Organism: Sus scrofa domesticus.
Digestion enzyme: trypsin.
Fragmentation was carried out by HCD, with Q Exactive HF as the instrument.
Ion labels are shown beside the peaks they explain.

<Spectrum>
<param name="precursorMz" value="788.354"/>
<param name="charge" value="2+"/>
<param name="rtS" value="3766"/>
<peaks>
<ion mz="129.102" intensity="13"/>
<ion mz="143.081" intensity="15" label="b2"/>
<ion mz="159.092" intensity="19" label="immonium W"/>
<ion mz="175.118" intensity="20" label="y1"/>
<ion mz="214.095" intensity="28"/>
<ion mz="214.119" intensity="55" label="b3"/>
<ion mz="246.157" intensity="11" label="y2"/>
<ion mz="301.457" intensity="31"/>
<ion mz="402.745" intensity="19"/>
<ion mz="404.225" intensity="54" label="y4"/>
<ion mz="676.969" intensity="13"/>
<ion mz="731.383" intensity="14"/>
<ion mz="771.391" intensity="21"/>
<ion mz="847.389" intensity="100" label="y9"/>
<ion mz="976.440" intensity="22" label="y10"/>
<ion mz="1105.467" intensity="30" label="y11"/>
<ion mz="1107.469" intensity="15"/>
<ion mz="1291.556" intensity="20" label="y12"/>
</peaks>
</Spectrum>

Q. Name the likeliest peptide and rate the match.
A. AAAAWEEPSSGN[Deamidated]GTAR
How sure: 0.98